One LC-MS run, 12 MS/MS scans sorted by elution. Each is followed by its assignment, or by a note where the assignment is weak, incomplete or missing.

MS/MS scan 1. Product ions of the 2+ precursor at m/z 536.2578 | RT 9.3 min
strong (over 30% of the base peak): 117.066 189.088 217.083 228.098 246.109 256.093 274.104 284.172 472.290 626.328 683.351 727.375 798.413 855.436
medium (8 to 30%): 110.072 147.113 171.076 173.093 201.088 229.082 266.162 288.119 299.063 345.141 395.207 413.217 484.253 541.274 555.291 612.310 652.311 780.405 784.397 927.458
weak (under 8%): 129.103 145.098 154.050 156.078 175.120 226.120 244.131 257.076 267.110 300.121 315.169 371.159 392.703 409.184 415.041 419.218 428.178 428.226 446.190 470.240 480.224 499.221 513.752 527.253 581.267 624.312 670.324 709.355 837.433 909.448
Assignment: [+57.0215]-SEATAAAEHK
Confidence: 70%
Runners-up: none found
Measured neutral mass: 1070.501 Da
Explained peaks: 147.11 -> y1, 284.17 -> y2, 413.22 -> y3, 484.25 -> y4, 555.29 -> y5, 626.33 -> y6, 727.38 -> y7, 798.41 -> y8, 927.46 -> y9, 274.10 -> b2, 345.14 -> b3, 446.19 -> b4, 129.10 -> y1-H2O, 266.16 -> y2-H2O, 395.21 -> y3-H2O, 780.41 -> y8-H2O, 909.45 -> y9-H2O, 256.09 -> b2-H2O, 428.18 -> b4-H2O, 499.22 -> b5-H2O, 117.07 -> a1, 246.11 -> a2, 527.25 -> precursor-H2O++, 145.10 -> internal AT-CO, 173.09 -> internal AT, 201.09 -> internal EA, 226.12 -> internal ATA-H2O, 244.13 -> internal ATA, 267.11 -> internal EH, 315.17 -> internal ATAA, 409.18 -> internal AAEH, 110.07 -> immonium H

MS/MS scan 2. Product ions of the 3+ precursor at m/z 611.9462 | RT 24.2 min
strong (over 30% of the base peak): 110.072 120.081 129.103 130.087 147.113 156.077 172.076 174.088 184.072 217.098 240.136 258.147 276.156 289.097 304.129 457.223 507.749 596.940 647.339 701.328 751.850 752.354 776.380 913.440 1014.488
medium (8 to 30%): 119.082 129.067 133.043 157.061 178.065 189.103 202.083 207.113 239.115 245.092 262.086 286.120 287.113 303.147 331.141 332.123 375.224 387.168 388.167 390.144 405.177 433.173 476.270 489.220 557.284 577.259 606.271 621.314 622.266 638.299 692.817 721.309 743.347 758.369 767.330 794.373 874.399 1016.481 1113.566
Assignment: unidentified
Measured neutral mass: 1832.817 Da

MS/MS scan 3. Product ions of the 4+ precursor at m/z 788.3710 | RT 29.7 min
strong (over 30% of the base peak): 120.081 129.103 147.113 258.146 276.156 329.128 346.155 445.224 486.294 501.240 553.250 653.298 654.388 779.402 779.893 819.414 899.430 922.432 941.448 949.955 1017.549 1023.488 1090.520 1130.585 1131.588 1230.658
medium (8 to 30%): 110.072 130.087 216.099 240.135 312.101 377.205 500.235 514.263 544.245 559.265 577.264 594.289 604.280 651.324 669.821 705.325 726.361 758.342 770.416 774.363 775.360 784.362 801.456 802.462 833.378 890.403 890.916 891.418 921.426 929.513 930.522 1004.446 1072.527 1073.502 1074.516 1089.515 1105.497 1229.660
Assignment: KETW[+31.9898]QQGNTFTC[+57.0215]SVLHEGLHNHHTEK
Confidence: 85%
Runners-up: none found
Mods: dioxidation on W4 and carbamidomethylation on C12; Chemical formula: C134H200N42O45S; Measured neutral mass: 3149.455 Da
Explained peaks: 147.11 -> y1, 276.16 -> y2, 377.21 -> y3, 514.26 -> y4, 651.32 -> y5, 1072.53 -> y9, 669.82 -> y11++, 726.36 -> y12++, 819.41 -> y14++, 899.43 -> y15++, 949.96 -> y16++, 1023.49 -> y17++, 258.15 -> b2, 577.26 -> b4, 705.33 -> b5, 833.38 -> b6, 890.40 -> b7, 1004.45 -> b8, 1105.50 -> b9, 553.25 -> b9++, 129.10 -> y1-H2O, 130.09 -> y1-NH3, 890.92 -> y15-NH3++, 941.45 -> y16-NH3++, 240.14 -> b2-H2O, 544.25 -> b9-H2O++, 110.07 -> immonium H, 120.08 -> immonium F, 891.42 -> y15-NH3++ isotope

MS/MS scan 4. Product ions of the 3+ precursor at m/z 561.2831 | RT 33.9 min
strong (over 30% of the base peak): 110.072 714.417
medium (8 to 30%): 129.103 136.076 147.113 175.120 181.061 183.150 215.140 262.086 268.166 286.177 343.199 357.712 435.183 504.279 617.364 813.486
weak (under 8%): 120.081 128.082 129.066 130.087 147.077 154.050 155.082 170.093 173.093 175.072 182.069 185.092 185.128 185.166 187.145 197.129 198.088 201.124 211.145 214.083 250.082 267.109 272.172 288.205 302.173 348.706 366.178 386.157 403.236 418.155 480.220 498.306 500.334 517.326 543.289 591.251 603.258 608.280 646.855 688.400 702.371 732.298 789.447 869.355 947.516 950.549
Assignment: none found
Measured neutral mass: 1680.827 Da

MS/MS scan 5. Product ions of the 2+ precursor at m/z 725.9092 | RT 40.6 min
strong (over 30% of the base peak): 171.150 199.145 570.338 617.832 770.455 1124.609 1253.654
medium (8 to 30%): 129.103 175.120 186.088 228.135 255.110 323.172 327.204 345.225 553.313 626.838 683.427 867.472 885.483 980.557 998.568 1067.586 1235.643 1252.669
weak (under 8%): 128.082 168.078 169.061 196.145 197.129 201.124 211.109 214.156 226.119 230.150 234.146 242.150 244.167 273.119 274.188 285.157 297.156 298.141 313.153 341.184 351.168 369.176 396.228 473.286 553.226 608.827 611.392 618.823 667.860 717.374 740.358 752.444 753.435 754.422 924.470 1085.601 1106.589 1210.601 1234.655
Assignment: VVQGS[-18.0106]LDSLPQAVR
Confidence: 75%
Runners-up: VVQGSLD[-18.0106]SLPQAVR [15%]
Localization is not certain.
Protein: Phosphoenolpyruvate carboxykinase, cytosolic [GTP] (PCK1, P35558); Residues: 15-28; Measured neutral mass: 1449.804 Da
Explained peaks (best match): 175.12 -> y1, 274.19 -> y2, 345.23 -> y3, 473.29 -> y4, 570.34 -> y5, 683.43 -> y6, 770.46 -> y7, 885.48 -> y8, 998.57 -> y9, 1067.59 -> y10, 1124.61 -> y11, 1252.67 -> y12, 626.84 -> y12++, 199.15 -> b2, 327.20 -> b3, 1106.59 -> b11, 553.31 -> y5-NH3, 752.44 -> y7-H2O, 753.44 -> y7-NH3, 867.47 -> y8-H2O, 980.56 -> y9-H2O, 1234.66 -> y12-H2O, 1235.64 -> y12-NH3, 617.83 -> y12-H2O++, 667.86 -> y13-NH3++, 171.15 -> a2, 186.09 -> internal QG, 201.12 -> internal SL, 226.12 -> internal PQ, 228.14 -> internal VQ, 255.11 -> internal QGS[-18.0106], 285.16 -> internal VQG, 297.16 -> internal PQA, 298.14 -> internal S[-18.0106]LD, 396.23 -> internal PQAV

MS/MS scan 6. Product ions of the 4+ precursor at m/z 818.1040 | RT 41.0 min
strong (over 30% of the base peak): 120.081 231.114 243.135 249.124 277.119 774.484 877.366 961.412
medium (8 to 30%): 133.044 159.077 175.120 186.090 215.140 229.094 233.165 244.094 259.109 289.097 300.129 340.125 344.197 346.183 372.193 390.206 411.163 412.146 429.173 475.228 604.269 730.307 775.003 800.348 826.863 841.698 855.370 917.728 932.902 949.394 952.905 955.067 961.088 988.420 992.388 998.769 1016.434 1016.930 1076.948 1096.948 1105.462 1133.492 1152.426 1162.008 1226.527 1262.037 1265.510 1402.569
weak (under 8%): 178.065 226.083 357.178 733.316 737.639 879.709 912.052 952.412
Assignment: EFLENNAELC[+57.0215]QPDH[+57.0215]IHIC[+57.0215]DGSEEENGR
Confidence: 45%
Runners-up: EFLENNAE[+57.0215]LC[+57.0215]QPDHIHIC[+57.0215]DGSEEENGR [15%]; EFLENNAELC[+57.0215]QPD[+57.0215]HIHIC[+57.0215]DGSEEENGR [5%]
Localization is not certain.
Measured neutral mass: 3268.387 Da
Explained peaks (best match): 175.12 -> y1, 346.18 -> y3, 475.23 -> y4, 604.27 -> y5, 733.32 -> y6, 877.37 -> y8, 992.39 -> y9, 1152.43 -> y10, 1265.51 -> y11, 1402.57 -> y12, 855.37 -> y14++, 961.41 -> y16++, 1105.46 -> y18++, 1162.01 -> y19++, 775.00 -> y19+++, 1226.53 -> y20++, 1262.04 -> y21++, 841.70 -> y21+++, 879.71 -> y22+++, 917.73 -> y23+++, 277.12 -> b2, 390.21 -> b3, 952.41 -> y16-H2O++, 952.91 -> y16-NH3++, 1016.43 -> y17-H2O++, 1016.93 -> y17-NH3++, 1096.95 -> y18-NH3++, 259.11 -> b2-H2O, 372.19 -> b3-H2O, 730.31 -> b6-NH3, 249.12 -> a2, 186.09 -> internal NA, 215.14 -> internal LE-CO, 226.08 -> internal EN-H2O, 229.09 -> internal NN, 243.14 -> internal LE, 244.09 -> internal EN, 289.10 -> internal C[+57.0215]Q, 300.13 -> internal NNA, 357.18 -> internal LEN, 429.17 -> internal ENNA, 120.08 -> immonium F, 133.04 -> immonium C(cam)

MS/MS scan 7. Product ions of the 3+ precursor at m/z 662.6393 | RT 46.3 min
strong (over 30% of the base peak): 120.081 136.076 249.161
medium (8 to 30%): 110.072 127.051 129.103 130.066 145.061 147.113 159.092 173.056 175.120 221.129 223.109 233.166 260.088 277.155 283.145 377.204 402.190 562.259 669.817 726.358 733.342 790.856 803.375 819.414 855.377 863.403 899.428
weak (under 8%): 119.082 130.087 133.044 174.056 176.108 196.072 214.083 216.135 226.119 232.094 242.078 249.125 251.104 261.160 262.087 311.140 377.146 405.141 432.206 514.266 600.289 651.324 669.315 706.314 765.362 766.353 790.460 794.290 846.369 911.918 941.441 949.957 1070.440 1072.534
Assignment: YLEDQVNADLPC[+57.0215]EIER with a sodium ion in place of a proton (+21.982 Da) (unlocalised)
Confidence: 90%
Runners-up: none found
Protein: Phosphoenolpyruvate carboxykinase, cytosolic [GTP] (PCK1, P35558); Residues: 595-610; Measured neutral mass: 1984.896 Da
Explained peaks: 175.12 -> y1, 706.31 -> y5, 803.38 -> y6, 402.19 -> y6++, 669.32 -> y11++, 733.34 -> y12++, 790.86 -> y13++, 855.38 -> y14++, 911.92 -> y15++, 277.16 -> b2, 1070.44 -> b9, 899.43 -> y7-NH3, 846.37 -> y14-H2O++, 249.16 -> a2, 133.04 -> immonium C(cam), 136.08 -> immonium Y

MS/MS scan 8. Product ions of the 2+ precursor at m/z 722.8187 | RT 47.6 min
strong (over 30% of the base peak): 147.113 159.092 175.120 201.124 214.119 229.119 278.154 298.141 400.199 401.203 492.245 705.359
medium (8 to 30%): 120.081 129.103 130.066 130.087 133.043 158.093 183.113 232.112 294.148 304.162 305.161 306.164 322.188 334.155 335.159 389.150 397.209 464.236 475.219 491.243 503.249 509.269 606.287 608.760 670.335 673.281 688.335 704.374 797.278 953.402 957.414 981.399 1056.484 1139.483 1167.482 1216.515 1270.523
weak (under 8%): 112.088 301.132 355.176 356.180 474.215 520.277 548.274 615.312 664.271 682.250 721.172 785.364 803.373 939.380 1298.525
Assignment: VEC[+57.0215]VGDDIAWMK + a sodium ion in place of a proton (+21.982 Da) (site open)
Confidence: 90%
Runners-up: none found
Protein: Phosphoenolpyruvate carboxykinase, cytosolic [GTP] (PCK1, P35558); Residues: 305-316; Measured neutral mass: 1443.623 Da
Explained peaks: 147.11 -> y1, 278.15 -> y2, 464.24 -> y3, 785.36 -> y6, 957.41 -> y8, 1056.48 -> y9, 1216.52 -> y10, 608.76 -> y10++, 673.28 -> y11++, 229.12 -> b2, 389.15 -> b3, 797.28 -> b7, 981.40 -> b9, 1167.48 -> b10, 1298.53 -> b11, 129.10 -> y1-H2O, 130.09 -> y1-NH3, 664.27 -> y11-H2O++, 201.12 -> a2, 953.40 -> a9, 1139.48 -> a10, 1270.52 -> a11, 133.04 -> immonium C(cam), 159.09 -> immonium W

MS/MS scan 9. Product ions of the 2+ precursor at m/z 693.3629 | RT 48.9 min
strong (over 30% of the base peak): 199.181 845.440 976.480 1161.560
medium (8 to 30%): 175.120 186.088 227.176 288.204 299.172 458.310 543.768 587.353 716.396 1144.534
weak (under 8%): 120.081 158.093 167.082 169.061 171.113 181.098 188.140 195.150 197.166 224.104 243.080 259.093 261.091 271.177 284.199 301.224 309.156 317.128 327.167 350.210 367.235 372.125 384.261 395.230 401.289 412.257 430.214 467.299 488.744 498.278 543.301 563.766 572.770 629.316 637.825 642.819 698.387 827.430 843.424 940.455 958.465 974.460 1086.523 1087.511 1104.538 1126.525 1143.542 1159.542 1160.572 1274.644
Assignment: LLGQM[+15.9949]E[-18.0106]EEGILR
Confidence: 90%
Runners-up: none found
Mods: oxidation on M5 and dehydration on E6; Chemical formula: C59H100N16O20S; Protein: Phosphoenolpyruvate carboxykinase, cytosolic [GTP] (PCK1, P35558); Residues: 56-67; Measured neutral mass: 1384.711 Da
Explained peaks: 175.12 -> y1, 288.20 -> y2, 401.29 -> y3, 458.31 -> y4, 587.35 -> y5, 716.40 -> y6, 827.43 -> y7, 974.46 -> y8, 1159.54 -> y10, 227.18 -> b2, 284.20 -> b3, 412.26 -> b4, 158.09 -> y1-NH3, 271.18 -> y2-NH3, 384.26 -> y3-NH3, 698.39 -> y6-H2O, 395.23 -> b4-NH3, 199.18 -> a2, 299.17 -> internal LGQ

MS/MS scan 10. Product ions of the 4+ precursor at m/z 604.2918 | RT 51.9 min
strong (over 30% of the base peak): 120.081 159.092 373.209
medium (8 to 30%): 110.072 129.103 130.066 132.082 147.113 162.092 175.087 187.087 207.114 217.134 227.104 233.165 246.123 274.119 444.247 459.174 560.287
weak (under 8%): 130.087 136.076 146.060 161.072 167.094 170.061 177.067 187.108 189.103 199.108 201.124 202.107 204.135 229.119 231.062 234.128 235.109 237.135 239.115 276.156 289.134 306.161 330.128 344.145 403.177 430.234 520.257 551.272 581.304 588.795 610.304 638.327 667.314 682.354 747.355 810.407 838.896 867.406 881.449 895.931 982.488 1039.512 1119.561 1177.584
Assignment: FSWFIDDVEVH[+57.0215]TAQTHAPEK
Confidence: 45%
Runners-up: FSWFIDDVE[+57.0215]VHTAQTHAPEK [15%]; FSWFIDD[+57.0215]VEVHTAQTHAPEK [5%]; FSWFID[+57.0215]DVEVHTAQTHAPEK [5%]
Localization is not certain.
Measured neutral mass: 2413.138 Da
Explained peaks (best match): 147.11 -> y1, 276.16 -> y2, 373.21 -> y3, 187.11 -> y3++, 444.25 -> y4, 581.30 -> y5, 682.35 -> y6, 810.41 -> y7, 881.45 -> y8, 588.80 -> y10++, 638.33 -> y11++, 867.41 -> y15++, 235.11 -> b2, 129.10 -> y1-H2O, 130.09 -> y1-NH3, 403.18 -> b3-H2O, 207.11 -> a2, 199.11 -> internal PE-CO, 201.12 -> internal ID-CO, 227.10 -> internal PE, 229.12 -> internal ID, 231.06 -> internal DD, 239.12 -> internal TH, 246.12 -> internal SW-CO, 274.12 -> internal SW, 330.13 -> internal DDV, 344.15 -> internal IDD, 459.17 -> internal DDVE, 110.07 -> immonium H, 120.08 -> immonium F, 159.09 -> immonium W

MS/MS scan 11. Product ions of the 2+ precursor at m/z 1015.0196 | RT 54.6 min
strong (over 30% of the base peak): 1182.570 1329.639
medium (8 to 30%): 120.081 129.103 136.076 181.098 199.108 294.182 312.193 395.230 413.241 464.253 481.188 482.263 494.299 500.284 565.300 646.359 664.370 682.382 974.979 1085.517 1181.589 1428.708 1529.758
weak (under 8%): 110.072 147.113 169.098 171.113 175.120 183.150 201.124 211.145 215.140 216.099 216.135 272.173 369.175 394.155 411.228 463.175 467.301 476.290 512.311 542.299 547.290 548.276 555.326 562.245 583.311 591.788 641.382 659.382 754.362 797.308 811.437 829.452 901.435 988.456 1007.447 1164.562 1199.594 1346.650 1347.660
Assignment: not identified
Measured neutral mass: 2028.025 Da

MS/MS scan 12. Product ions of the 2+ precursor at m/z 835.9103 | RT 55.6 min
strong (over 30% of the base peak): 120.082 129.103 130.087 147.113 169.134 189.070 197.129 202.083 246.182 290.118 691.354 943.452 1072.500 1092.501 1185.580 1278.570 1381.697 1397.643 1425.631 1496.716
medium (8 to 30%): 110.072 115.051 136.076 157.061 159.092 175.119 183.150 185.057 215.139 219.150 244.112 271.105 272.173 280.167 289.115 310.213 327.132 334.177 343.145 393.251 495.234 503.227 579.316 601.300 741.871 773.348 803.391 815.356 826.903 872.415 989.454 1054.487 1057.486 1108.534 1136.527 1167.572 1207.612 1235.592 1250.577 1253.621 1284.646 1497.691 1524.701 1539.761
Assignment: none found
Measured neutral mass: 1669.806 Da

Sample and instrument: Sampled organism(s): Homo sapiens. Proteolysis: trypsin. Tandem mass spectra were obtained on Q Exactive by means of HCD fragmentation.